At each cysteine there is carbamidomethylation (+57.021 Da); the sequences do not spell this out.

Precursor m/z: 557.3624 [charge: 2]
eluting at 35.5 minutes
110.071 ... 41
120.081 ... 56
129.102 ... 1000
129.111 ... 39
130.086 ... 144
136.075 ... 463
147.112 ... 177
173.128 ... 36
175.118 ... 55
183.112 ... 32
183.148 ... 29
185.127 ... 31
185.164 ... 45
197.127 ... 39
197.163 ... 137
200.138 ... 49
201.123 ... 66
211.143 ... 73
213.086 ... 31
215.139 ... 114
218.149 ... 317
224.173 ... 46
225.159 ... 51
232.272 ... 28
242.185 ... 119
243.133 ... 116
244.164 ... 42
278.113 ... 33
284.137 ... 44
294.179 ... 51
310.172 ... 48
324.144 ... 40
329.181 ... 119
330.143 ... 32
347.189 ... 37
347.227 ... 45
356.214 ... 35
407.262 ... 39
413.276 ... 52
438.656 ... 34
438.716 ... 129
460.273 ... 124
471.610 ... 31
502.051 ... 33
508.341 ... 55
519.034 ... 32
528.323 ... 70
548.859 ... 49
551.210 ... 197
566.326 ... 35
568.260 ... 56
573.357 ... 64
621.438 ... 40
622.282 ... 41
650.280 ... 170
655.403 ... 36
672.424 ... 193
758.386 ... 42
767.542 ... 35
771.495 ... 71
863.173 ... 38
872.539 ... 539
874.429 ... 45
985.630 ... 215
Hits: {"KLTVVILEAK": "99%"}
Modified residues: none
Monoisotopic mass: 1112.7169 Da
Matched intensity: 55%
Cleavages seen: 9 of 9
Protein: Synaptotagmin-1 (SYT1, P21579)
Residues: 289-298
Organism: Homo sapiens
Measured neutral mass: 1112.710 Da
Order not fixed by the main ion series: none
Matched peaks: y(1) +K (147.112), y(2) +A (218.149), y(3) +E (347.189), y(4) +L (460.273), y(5) +I (573.357), y(6) +V (672.424), y(7) +V (771.495), y(8) +T (872.539), y(9) +L (985.630), b(2) +KL (242.185), b(7) (767.542), y(1)-H2O (129.102), y(1)-NH3 (130.086), y(2)-H2O (200.138), y(2)-NH3 (201.123), y(3)-H2O (329.181), y(6)-NH3 (655.403), b(2)-H2O (224.173), b(2)-NH3 (225.159), int(ILE) (356.214), int(LTVV) (413.276)

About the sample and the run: The sample was sourced from Homo sapiens. The fragments were produced by HCD.